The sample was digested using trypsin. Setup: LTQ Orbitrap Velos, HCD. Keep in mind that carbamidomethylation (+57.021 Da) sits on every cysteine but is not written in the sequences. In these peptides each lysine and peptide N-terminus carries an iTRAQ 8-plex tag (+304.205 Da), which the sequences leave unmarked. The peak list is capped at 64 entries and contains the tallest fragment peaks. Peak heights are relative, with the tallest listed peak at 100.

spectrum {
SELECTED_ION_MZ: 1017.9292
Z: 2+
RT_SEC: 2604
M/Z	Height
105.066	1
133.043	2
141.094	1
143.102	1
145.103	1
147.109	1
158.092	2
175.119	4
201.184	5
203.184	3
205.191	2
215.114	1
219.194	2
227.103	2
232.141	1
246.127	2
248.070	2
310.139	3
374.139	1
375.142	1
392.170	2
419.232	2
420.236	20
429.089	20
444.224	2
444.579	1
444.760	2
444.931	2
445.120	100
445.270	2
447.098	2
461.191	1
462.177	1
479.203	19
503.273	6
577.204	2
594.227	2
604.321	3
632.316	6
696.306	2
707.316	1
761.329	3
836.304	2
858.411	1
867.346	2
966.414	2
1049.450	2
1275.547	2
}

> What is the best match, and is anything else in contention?
DM(ox)EPEM(ox)VCIDSCGR
Match confidence: 99%

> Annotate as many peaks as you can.
y1 +R: 175.12
y2 +G: 232.14
y3 +C: 392.17
y4 +S: 479.20
y5 +D: 594.23
y6 +I: 707.32
y7 +C: 867.35
y8 +V: 966.41
b1 +D: 420.24
b3 +M(ox)E: 696.31
y1-NH3: 158.09
y2-NH3: 215.11
y3-NH3: 375.14
y4-H2O: 461.19
y4-NH3: 462.18
y5-NH3: 577.20
y9-CH4SO: 1049.45
y11-CH4SO: 1275.55
b2-CH4SO: 503.27
b3-CH4SO: 632.32
b5-CH4SO: 858.41
M(ox)EP internal: 374.14
imm. C(cam): 133.04

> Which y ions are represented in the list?
y1, y2, y3, y4, y5, y6, y7 and y8.